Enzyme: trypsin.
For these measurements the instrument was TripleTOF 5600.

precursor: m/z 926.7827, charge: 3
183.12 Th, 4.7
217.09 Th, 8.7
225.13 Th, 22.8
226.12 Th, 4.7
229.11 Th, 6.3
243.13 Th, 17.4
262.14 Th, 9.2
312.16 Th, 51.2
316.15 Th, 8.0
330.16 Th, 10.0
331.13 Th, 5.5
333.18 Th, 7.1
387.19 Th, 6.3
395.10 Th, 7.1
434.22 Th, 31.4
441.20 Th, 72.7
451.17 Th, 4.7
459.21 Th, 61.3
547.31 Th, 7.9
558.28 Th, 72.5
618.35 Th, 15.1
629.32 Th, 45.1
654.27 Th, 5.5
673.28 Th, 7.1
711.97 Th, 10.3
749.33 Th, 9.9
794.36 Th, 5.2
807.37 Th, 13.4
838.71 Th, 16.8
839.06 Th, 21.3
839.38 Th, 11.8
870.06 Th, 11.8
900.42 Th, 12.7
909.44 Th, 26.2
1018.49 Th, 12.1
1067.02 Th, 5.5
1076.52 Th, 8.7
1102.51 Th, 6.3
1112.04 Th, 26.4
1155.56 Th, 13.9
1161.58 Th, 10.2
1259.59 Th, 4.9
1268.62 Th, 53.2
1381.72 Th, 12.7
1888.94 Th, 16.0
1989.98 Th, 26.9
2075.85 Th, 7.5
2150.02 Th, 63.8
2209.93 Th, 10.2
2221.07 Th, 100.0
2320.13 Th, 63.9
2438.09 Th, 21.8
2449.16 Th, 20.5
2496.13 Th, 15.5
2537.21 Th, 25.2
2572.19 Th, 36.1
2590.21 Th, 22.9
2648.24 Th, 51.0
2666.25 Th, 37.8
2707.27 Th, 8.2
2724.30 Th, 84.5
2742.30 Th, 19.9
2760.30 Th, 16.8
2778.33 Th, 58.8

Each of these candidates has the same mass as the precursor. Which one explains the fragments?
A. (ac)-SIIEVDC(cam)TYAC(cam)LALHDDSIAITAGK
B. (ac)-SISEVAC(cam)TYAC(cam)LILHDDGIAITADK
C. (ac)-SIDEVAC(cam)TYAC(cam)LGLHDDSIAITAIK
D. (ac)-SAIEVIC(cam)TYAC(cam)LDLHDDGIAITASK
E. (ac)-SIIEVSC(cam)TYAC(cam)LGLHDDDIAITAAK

Answer: B ((ac)-SISEVAC(cam)TYAC(cam)LILHDDGIAITADK). The b and y ions that match come to 2 for A, 20 for B, 2 for C, 0 for D and 2 for E.

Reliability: 99%
What each peak is: 262.14: y2, 333.18: y3, 434.22: y4, 547.31: y5, 618.35: y6, 1018.49: y10, 1155.56: y11, 1381.72: y13, 1888.94: y17, 1989.98: y18, 2150.02: y19, 2221.07: y20, 2320.13: y21, 2449.16: y22, 1268.62: y23(2+), 243.13: b2, 330.16: b3, 459.21: b4, 558.28: b5, 629.32: b6, 316.15: y3-NH3, 1067.02: y19-NH3(2+), 1102.51: y20-NH3(2+), 1259.59: y23-H2O(2+), 225.13: b2-H2O, 312.16: b3-H2O, 441.20: b4-H2O, 2778.33: p